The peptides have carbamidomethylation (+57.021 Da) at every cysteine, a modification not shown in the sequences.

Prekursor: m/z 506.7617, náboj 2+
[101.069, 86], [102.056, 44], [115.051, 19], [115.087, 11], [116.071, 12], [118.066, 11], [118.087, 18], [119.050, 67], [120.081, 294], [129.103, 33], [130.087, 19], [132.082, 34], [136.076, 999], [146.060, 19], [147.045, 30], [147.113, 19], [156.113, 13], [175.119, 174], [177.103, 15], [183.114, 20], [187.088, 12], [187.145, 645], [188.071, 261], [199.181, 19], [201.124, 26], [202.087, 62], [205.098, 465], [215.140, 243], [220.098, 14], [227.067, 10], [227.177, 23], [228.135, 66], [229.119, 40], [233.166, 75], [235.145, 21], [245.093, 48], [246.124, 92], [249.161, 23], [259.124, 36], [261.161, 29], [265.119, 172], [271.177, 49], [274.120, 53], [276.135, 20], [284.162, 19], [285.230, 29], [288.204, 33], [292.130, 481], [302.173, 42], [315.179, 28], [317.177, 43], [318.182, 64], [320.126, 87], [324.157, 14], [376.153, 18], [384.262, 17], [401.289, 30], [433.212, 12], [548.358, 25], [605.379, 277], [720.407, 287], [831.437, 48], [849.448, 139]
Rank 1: YEDGFLLR
Assignment confidence: confident
Modified residues: none
Molecular formula: C47H69N11O14
Error: +6.2 ppm
Explained intensity: 55%
Source protein: AAA+ ATPase domain-containing protein (HMPREF9195_02261, A0AA87NSS3)
Explained peaks: 175.119 -> y(1), 288.204 -> y(2), 401.289 -> y(3), 548.358 -> y(4), 605.379 -> y(5), 720.407 -> y(6), 849.448 -> y(7), 271.177 -> y(2)-NH3, 384.262 -> y(3)-NH3, 831.437 -> y(7)-H2O, 265.119 -> a(2), 177.103 -> internal GF-CO, 199.181 -> internal LL-CO, 205.098 -> internal GF, 227.177 -> internal LL, 233.166 -> internal FL-CO, 261.161 -> internal FL, 318.182 -> internal GFL, 320.126 -> internal DGF, 433.212 -> internal DGFL, 102.056 -> imm. E, 120.081 -> imm. F, 136.076 -> imm. Y

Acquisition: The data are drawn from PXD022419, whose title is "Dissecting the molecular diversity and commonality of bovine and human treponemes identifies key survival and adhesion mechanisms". Recorded for this sample: organism: Treponema sp. T19; material: cell pellet. The proteins had been digested by trypsin. Measurements were performed with Q Exactive as the instrument.